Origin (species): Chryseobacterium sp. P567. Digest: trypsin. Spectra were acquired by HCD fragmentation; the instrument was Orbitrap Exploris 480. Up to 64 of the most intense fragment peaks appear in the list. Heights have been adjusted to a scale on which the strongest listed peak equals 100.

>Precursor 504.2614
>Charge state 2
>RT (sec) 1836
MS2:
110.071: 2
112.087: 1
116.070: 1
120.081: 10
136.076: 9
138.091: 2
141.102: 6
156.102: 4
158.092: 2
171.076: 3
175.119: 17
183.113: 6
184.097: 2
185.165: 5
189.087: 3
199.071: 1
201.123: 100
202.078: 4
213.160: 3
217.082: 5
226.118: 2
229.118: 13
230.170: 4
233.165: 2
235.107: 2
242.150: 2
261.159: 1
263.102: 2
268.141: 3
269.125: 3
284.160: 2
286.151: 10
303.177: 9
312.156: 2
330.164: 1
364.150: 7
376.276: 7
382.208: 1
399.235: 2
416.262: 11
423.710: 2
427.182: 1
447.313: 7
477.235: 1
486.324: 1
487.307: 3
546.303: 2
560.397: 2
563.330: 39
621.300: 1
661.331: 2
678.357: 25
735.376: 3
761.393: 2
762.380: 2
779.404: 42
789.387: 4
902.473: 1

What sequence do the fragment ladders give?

The precursor sits at m/z 504.2614 with charge 2+, so the neutral mass is 1006.508 Da.

y ladder (C-terminus first), start = water + proton (19.018):
y1 175.119: +156.101 = R
y2 303.177: +128.058 = Q
y3 416.262: +113.085 = L/I
y4 563.330: +147.068 = F
y5 678.357: +115.027 = D
y6 779.404: +101.047 = T
The last y ion falls 228.11 short of MH+, which corresponds to a gap that fits D + L/I, or E + V, or M + P (order open)

Starting from a proton (1.007), the b series reads from the N-terminus:
b2 229.118: +228.111 = a gap that fits D + L/I, or E + V, or M + P (order open)
b3 330.164: +101.046 = T

So far the sequence reads [gap 228.111]TDFLQR, with masses in place of the unread parts. L is written for L/I.

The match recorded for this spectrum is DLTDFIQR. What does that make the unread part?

228.111 Da is DL, whose residues add up to 228.111.
Total: 1006.508 Da calculated, 1006.508 Da from the precursor.

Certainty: confident
Assignments:
175.119 y1
303.177 y2
416.262 y3
563.330 y4
678.357 y5
779.404 y6
229.118 b2
330.164 b3
158.092 y1-17
286.151 y2-17
399.235 y3-17
546.303 y4-17
661.331 y5-17
761.393 y6-18
762.380 y6-17
312.156 b3-18
427.182 b4-18
201.123 a2
189.087 internal-TD-28
199.071 internal-TD-18
217.082 internal-TD
233.165 internal-FI-28
235.107 internal-DF-28
242.150 internal-IQ
261.159 internal-FI
263.102 internal-DF
364.150 internal-TDF
477.235 internal-LTDF
112.087 immonium R-17
120.081 immonium F